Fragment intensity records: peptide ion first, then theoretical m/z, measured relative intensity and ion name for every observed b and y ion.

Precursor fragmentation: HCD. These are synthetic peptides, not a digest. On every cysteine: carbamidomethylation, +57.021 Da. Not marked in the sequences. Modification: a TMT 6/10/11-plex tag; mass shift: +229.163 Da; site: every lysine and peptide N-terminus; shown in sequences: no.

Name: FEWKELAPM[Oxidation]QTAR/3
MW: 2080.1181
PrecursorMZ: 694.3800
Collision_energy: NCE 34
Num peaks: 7
175.119 33 y1
377.239 11 b1
506.281 22 b2
525.313 11 b4²⁺
589.834 44 b5²⁺
646.376 44 b6²⁺
681.895 100 b7²⁺

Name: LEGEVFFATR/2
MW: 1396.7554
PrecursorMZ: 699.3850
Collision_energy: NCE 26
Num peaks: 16
175.119 74 y1
276.167 7 y2
343.254 68 b1
347.204 7 y3
472.297 61 b2
494.272 13 y4
641.341 14 y5
658.361 57 b4
740.409 41 y6
757.429 57 b5
904.498 72 b6
926.473 81 y8
1051.566 41 b7
1055.516 100 y9
1122.603 64 b8
1223.651 51 b9

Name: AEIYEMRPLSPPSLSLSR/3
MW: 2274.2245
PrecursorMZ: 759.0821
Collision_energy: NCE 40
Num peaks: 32
175.119 100 y1
262.151 11 y2
301.207 45 b1
375.235 13 y3
380.222 7 y7²⁺
428.748 16 y8²⁺
430.250 84 b2
462.267 13 y4
543.334 77 b3
561.794 32 b7²⁺
575.351 7 y5
577.332 4 y11²⁺
655.383 4 y12²⁺
662.383 12 y6
666.863 11 b9²⁺
706.397 60 b4
710.379 48 b10²⁺
720.903 45 y13²⁺
807.432 22 b12²⁺
835.440 81 b5
850.948 42 b13²⁺
856.489 75 y8
866.956 7 y15²⁺
907.490 9 b14²⁺
923.498 17 y16²⁺
943.521 44 y9
951.006 14 b15²⁺
966.480 21 b6
988.019 7 y17²⁺
1051.064 18 b17²⁺
1056.605 10 y10
1153.658 94 y11

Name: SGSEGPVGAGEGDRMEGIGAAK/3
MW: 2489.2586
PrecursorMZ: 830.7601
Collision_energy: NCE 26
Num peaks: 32
317.202 14 b1
374.224 5 b2
376.276 23 y1
447.313 14 y2
461.256 5 b3
518.350 9 y3
575.371 36 y4
581.334 100 y9²⁺
590.298 45 b4
647.320 14 b5
667.358 50 y11²⁺
743.360 14 b14²⁺
744.373 5 b6
745.477 41 y6
760.390 9 y13²⁺
795.909 5 y14²⁺
824.420 14 y15²⁺
843.441 18 b7
873.402 59 b16²⁺
900.462 9 b8
922.480 9 y17²⁺
950.991 55 y18²⁺
958.455 9 b18²⁺
971.500 9 b9
1005.560 9 y8
1015.512 5 y19²⁺
1022.484 5 b20²⁺
1058.002 9 b21²⁺
1059.028 9 y20²⁺
1087.539 18 y21²⁺
1157.564 27 b11
1329.612 27 b13

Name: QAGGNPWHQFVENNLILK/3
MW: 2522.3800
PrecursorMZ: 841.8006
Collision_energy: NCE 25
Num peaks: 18
376.276 100 y1
489.360 75 y2
539.275 50 b8²⁺
602.444 50 y3
603.304 100 b9²⁺
657.352 25 b5
676.839 75 b10²⁺
726.373 75 b11²⁺
790.894 50 b12²⁺
792.459 50 y11²⁺
847.915 25 b13²⁺
904.937 25 b14²⁺
940.484 50 b7
943.614 25 y6
961.479 50 b15²⁺
1018.021 25 b16²⁺
1072.656 50 y7
1171.725 25 y8

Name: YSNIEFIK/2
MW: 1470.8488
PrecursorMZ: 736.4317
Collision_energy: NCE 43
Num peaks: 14
376.276 94 y1
393.234 65 b1
480.266 39 b2
489.360 33 y2
594.308 100 b3
636.428 30 y3
707.393 33 b4
765.471 18 y4
836.435 63 b5
878.555 6 y5
983.504 20 b6
992.598 2 y6
1079.630 6 y7
1096.588 3 b7

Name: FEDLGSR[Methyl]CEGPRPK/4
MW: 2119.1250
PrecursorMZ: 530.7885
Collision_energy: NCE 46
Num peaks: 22
237.168 8 y2²⁺
363.745 4 y4²⁺
376.276 35 y1
377.239 22 b1
392.256 41 y5²⁺
456.777 7 y6²⁺
473.328 85 y2
500.615 18 y11³⁺
506.281 28 b2
524.785 4 b7²⁺
536.792 17 y7²⁺
549.942 2 b12³⁺
582.293 2 b13³⁺
604.800 3 b8²⁺
621.308 100 b3
669.321 11 b9²⁺
697.832 10 b10²⁺
734.392 6 b4
746.359 4 b11²⁺
750.419 2 y11²⁺
791.414 11 b5
878.446 4 b6

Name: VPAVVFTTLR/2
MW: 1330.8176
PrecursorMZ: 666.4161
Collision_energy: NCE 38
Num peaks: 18
175.119 21 y1
288.203 3 y2
329.239 100 b1
389.251 2 y3
426.291 1 b2
490.298 3 y4
497.328 5 b3
502.300 2 y9²⁺
596.397 14 b4
637.367 5 y5
695.465 15 b5
736.435 7 y6
835.504 4 y7
842.534 4 b6
906.541 5 y8
943.581 2 b7
1003.594 97 y9
1044.629 1 b8

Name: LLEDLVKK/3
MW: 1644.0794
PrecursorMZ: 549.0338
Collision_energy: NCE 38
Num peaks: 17
343.254 34 b1
367.270 9 y2²⁺
376.276 42 y1
416.805 11 y3²⁺
456.338 13 b2
473.347 100 y4²⁺
530.860 20 y5²⁺
585.381 12 b3
595.381 18 y6²⁺
635.413 11 b7²⁺
651.924 38 y7²⁺
700.408 43 b4
733.534 6 y2
813.492 7 b5
832.602 2 y3
912.560 5 b6
1060.713 1 y5

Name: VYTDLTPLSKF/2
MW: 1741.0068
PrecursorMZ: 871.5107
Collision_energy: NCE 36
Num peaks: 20
329.239 44 b1
410.760 1 y5²⁺
492.302 24 b2
523.344 14 y2
593.350 10 b3
610.376 28 y3
708.377 84 b4
723.460 4 y4
788.971 10 b10²⁺
820.513 100 y5
821.461 39 b5
921.561 23 y6
922.508 50 b6
1019.561 2 b7
1034.645 25 y7
1132.645 7 b8
1149.672 10 y8
1219.677 3 b9
1250.719 14 y9
1413.783 21 y10

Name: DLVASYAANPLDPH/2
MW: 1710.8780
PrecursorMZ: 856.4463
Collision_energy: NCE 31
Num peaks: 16
156.077 23 y1
253.130 100 y2
345.197 5 b1
368.156 6 y3
458.281 6 b2
557.350 10 b3
578.293 10 y5
628.387 8 b4
692.336 1 y6
715.419 8 b5
878.482 7 b6
949.519 10 b7
1020.556 11 b8
1134.599 16 b9
1344.736 2 b11
1459.763 11 b12